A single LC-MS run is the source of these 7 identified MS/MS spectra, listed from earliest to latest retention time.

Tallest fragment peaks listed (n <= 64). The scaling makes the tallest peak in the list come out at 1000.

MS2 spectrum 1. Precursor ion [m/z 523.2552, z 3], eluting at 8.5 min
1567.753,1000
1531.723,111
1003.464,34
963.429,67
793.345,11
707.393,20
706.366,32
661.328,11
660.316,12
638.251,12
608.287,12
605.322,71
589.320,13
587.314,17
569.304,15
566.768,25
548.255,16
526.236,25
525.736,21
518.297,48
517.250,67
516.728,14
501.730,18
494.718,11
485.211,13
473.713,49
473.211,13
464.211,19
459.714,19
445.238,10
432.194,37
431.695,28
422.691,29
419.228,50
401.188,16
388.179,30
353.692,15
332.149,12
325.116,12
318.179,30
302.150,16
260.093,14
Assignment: LGHHGTGDSTSVTGGGK
Match probability: 99%
Labelled peaks: p at 1567.753, y7 at 605.322, b10 at 963.429, p-H2O+++ at 517.250, y5 at 419.228, y6 at 518.297, y8 at 706.366, b8++ at 388.179, y4 at 318.179, b9-H2O++ at 422.691, b9++ at 431.695, b11++ isotope at 526.236, b11++ at 525.736, y7-H2O at 587.314, b6++ at 302.150, y8++ at 353.692, b11-H2O++ at 516.728, b10-H2O++ at 473.211, b7 at 660.316, int. GHH at 332.149, b4 at 445.238

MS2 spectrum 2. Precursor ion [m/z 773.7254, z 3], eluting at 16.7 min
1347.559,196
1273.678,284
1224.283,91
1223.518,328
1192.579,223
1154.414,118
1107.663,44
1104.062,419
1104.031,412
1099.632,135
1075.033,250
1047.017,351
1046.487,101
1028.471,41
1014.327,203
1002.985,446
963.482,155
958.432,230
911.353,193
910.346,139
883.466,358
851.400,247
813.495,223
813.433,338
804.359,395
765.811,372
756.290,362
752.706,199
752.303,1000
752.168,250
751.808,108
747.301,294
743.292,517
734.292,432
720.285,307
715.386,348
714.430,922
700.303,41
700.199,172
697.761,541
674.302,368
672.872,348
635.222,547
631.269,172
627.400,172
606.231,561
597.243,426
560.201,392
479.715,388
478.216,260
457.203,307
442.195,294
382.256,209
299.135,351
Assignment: LGGSGDATSGTAASSSGAAVSGAVPRK
Match probability: 90%
Labelled peaks: y7 at 714.430, y23++ at 1002.985, y15++ at 672.872, y14 at 1273.678, y25++ at 1075.033, y8 at 813.495, y3-H2O at 382.256, y6 at 627.400, y12 at 1099.632, b13 at 1046.487, b13-H2O at 1028.471

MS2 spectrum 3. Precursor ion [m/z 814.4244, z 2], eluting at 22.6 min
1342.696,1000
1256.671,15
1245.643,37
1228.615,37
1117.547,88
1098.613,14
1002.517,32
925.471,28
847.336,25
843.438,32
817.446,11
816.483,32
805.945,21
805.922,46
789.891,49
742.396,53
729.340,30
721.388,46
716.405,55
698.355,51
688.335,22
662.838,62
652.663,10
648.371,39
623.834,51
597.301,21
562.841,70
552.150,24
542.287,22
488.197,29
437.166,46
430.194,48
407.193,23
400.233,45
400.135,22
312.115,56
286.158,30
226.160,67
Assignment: WVPKDGETTLTGAPR
Match probability: 90%
Labelled peaks: y13 at 1342.696, y11 at 1117.547, y13-H2O++ at 662.838, int. KDGE at 430.194, y14++ at 721.388, p-NH3++ at 805.922, y4 at 400.233, b11 at 1228.615, y12 at 1245.643, y10 at 1002.517, b2 at 286.158

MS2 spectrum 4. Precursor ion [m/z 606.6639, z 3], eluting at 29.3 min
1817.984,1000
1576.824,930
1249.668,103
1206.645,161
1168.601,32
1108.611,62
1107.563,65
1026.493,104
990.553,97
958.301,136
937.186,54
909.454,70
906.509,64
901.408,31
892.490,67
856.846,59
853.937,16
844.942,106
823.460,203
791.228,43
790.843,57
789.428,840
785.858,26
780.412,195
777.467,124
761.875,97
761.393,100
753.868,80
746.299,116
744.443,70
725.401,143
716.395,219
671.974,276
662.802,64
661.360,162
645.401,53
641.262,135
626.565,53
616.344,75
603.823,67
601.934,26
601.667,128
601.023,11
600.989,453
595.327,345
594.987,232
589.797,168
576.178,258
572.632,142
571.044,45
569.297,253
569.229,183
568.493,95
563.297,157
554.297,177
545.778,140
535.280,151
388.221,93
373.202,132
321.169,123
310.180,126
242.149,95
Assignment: LQEQLVTNDPLRTYK
Match probability: 90%
Labelled peaks: y13 at 1576.824, p-NH3+++ at 600.989, y13-NH3++ at 780.412, y9++ at 554.297, y10 at 1206.645, y9-NH3++ at 545.778, y2 at 310.180, y6 at 777.467, b2 at 242.149, b8-NH3 at 909.454, y10++ at 603.823, y7 at 892.490, y9 at 1107.563

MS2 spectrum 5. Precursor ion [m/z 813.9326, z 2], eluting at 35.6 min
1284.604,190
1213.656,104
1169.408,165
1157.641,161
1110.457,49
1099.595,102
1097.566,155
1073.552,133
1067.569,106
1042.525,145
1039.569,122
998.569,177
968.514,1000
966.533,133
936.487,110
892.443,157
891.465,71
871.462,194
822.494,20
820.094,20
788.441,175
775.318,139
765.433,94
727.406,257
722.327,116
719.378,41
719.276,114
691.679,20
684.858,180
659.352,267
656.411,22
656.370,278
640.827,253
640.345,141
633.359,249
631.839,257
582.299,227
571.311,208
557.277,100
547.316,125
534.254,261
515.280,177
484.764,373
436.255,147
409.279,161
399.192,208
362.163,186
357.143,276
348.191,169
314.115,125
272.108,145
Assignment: FLSPDVPGSAPELAAR
Match probability: 90%
Labelled peaks: y10 at 968.514, y10++ at 484.764, y6 at 656.370, b6 at 659.352, y7 at 727.406, y9 at 871.462, b3 at 348.191, y13++ at 640.345, y11 at 1067.569

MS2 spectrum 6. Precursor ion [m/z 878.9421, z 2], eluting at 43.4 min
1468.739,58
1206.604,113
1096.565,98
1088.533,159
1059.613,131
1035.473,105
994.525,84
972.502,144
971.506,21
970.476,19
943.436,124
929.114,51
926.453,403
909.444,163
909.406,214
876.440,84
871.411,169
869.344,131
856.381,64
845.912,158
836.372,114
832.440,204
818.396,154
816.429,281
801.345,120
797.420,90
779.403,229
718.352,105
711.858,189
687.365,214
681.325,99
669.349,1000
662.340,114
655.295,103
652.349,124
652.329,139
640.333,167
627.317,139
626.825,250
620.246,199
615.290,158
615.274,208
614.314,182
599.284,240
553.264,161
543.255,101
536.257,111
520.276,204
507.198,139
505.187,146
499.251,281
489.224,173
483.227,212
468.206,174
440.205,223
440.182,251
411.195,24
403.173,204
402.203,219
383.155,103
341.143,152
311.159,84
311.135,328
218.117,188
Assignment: QAIDAAVQELTQAEAQA
Match probability: 90%
Labelled peaks: b7 at 669.349, b9 at 926.453, b5 at 499.251, y6-H2O at 599.284, b8-H2O at 779.403, y2 at 218.117, y5 at 489.224, b9-NH3 at 909.444, b6-NH3 at 553.264, y10 at 1088.533, b7-NH3 at 652.329, y9-NH3 at 943.436, b8 at 797.420, b14 at 1468.739, b4-NH3 at 411.195

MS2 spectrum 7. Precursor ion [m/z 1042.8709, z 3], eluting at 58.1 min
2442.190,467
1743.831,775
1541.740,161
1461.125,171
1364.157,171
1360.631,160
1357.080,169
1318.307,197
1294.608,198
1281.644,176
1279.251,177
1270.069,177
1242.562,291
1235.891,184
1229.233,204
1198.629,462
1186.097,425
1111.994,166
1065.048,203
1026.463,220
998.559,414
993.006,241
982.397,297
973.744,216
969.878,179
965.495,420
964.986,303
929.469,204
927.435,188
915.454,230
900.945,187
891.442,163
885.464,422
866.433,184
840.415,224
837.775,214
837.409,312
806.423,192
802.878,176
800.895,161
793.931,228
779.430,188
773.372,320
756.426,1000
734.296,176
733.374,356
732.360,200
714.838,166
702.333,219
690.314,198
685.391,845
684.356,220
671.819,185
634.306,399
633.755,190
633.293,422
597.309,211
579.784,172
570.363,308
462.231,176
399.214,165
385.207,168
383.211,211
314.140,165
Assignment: EAIKGDFPTSEVEAAGAALAAELEADPAAALK
Match probability: 90%
Labelled peaks: y8 at 756.426, y7 at 685.391, b25 at 2442.190, y12 at 1198.629, b24++ at 1186.097, y9 at 885.464, b20++ isotope at 965.495, y10 at 998.559, b15++ at 773.372, b17++ at 837.409, y6 at 570.363, b20++ at 964.986, b8-H2O at 840.415, b13++ at 702.333, b19++ at 929.469, int. LAAE at 385.207

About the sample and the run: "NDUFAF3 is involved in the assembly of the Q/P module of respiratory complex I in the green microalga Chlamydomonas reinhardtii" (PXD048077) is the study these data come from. Biological source: Chlamydomonas reinhardtii. Recorded for this sample: material: purified mitochondria; extract: immunoprecipitation eluate. Protein cleavage by trypsin. The experiment used Q Exactive as its mass spectrometer.